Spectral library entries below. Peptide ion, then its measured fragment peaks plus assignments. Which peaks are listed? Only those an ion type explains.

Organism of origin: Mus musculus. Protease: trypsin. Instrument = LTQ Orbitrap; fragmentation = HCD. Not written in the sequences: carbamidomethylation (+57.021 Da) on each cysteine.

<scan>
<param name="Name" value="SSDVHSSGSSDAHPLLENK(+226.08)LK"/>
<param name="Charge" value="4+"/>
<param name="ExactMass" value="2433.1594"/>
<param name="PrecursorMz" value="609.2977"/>
<m_z>110.0715 129.1024 130.0863 147.0765 147.1127 175.0715 260.1971 352.1612 411.1980 439.1937 526.2263 590.8408 614.3694 627.7482 682.6768 683.0096 728.4141 857.4542 911.4574 921.4824 954.9787 970.5381 1083.6229 1180.6736</m_z>
<int>1000 523 192 493 259 283 319 197 125 143 169 280 154 92 142 195 337 176 192 121 279 250 149 956</int>
<assignment>"immonium H" "y1-H2O" "y1-NH3" "a2" "y1" "b2" "y2" "int DVH" "int VHSS" "int SDVH" "b5" "y8++" "y3" "b13++" "y17+++" "y17+++ isotope" "y4" "y5" "y15++" "int PLLENK(+226.08)" "y16++" "y6" "y7" "y8"</assignment>
</scan>
Estimated confidence: probable, 90%

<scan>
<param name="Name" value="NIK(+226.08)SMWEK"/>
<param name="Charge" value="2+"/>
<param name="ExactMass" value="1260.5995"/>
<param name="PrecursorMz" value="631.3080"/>
<m_z>129.1024 130.0864 147.1129 159.0918 200.1393 228.1340 258.1448 276.1554 316.1285 405.1603 424.2009 442.2113 462.2345 468.2632 508.7389 517.7435 555.2415 564.2962 565.2796 573.2516 574.2896 582.3066 593.2743 651.3284 662.2952 680.3068 759.3298 782.3697 1016.4686 1034.4788</m_z>
<int>271 204 351 224 1000 79 337 295 92 56 100 111 375 61 98 136 99 109 154 240 95 271 241 56 51 724 74 56 102 871</int>
<assignment>"y1-H2O" "y1-NH3" "y1" "immonium W" "a2" "b2" "y2-H2O" "y2" "int WE" "int SMW" "int K(+226.08)S-H2O" "int K(+226.08)S" "y3" "int IK(+226.08)" "y6-H2O++" "y6++" "int K(+226.08)SM-H2O" "b3-H2O" "b3-NH3" "int K(+226.08)SM" "y7++" "b3" "y4" "b4-H2O" "y5-H2O" "y5" "int K(+226.08)SMW" "b5-H2O" "y6-H2O" "y6"</assignment>
</scan>
Estimated confidence: probable, 90%

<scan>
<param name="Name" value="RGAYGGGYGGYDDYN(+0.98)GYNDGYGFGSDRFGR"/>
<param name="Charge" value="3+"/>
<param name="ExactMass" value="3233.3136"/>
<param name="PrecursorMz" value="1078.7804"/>
<m_z>112.0871 120.0810 136.0758 157.1086 175.1189 193.0971 221.0921 230.0774 232.1402 268.1584 278.1136 379.2085 393.1407 471.2327 499.7434 518.2822 535.3103 581.2770 600.7804 601.2797 609.7858 619.2941 720.3442 754.3634 777.3642 782.3582 825.3553 825.8534 834.3630 839.3793 883.3629 891.8772 896.4016 924.4304 973.4094 981.4534 1030.9215 1059.4614 1073.1040 1144.5226 1157.4609 1174.4913 1201.5371 1272.4927 1289.5173 1316.5634 1452.5854 1453.5795 1550.5793 1567.6075 1624.6344 1625.6357</m_z>
<int>40 65 482 41 85 127 71 32 40 282 62 124 37 37 60 50 99 34 39 39 1000 53 34 58 169 55 40 77 662 40 32 52 97 66 104 204 48 58 94 38 85 268 110 104 455 46 43 49 98 341 38 41</int>
<assignment>"immonium R-NH3" "immonium F" "immonium Y" "y1-H2O" "y1" "int YG-CO" "int YG" "int ND" "y2" "y4++" "int YN" "y3" "int YND" "y8++" "y9++" "y4-NH3" "y4" "y10++" "y11-H2O++" "b7-H2O" "y11++" "b7" "y6-NH3" "a8" "y7-NH3" "b8" "y15-H2O++" "y15-NH3++" "y15++" "b9" "y16-NH3++" "y16++" "b10" "y8-NH3" "y17++" "y9-NH3" "y18++" "b11" "precursor-NH3+++" "y10-NH3" "b12-NH3" "b12" "y11-NH3" "b13-NH3" "b13" "y12-NH3" "b14" "b14 isotope" "b15-NH3" "b15" "b16" "b16 isotope"</assignment>
</scan>
Estimated confidence: confident, 99%

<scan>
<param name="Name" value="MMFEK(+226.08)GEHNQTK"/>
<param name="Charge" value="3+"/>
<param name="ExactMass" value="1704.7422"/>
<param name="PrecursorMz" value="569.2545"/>
<m_z>110.0715 120.0809 129.1024 130.0866 147.1129 235.0931 248.1608 263.0881 490.2623 584.2813 627.3198 639.7977 713.8267 722.3374 787.8604 813.3853</m_z>
<int>640 621 763 250 534 925 330 344 392 669 346 381 241 1000 376 795</int>
<assignment>"immonium H" "immonium F" "y1-H2O" "y1-NH3" "y1" "a2" "y2" "b2" "y4" "y8++" "y5" "y9-H2O++" "y10-NH3++" "y10++" "y11++" "y7"</assignment>
</scan>
Estimated confidence: probable, 90%

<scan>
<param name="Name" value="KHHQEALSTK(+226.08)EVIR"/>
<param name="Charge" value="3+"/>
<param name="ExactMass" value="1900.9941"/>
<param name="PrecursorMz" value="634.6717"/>
<m_z>110.0714 175.1189 266.1255 266.1609 275.1250 288.2027 330.6644 357.6700 366.1828 385.2092 387.2714 422.7254 435.7484 466.2066 486.2708 498.3023 516.3136 731.3589 844.4419 870.4869 971.5354 1040.5553 1058.5653 1171.6440</m_z>
<int>493 601 174 111 125 398 101 120 386 108 416 227 151 103 93 117 742 315 229 510 476 134 1000 168</int>
<assignment>"immonium H" "y1" "int HQ" "b2" "int HH" "y2" "b5++" "b6-NH3++" "b6++" "b3-H2O" "y3" "b7++" "y5++" "int HQEA" "y6++" "y4-H2O" "y4" "b6" "b7" "y5" "y6" "y7-H2O" "y7" "y8"</assignment>
</scan>
Estimated confidence: probable, 90%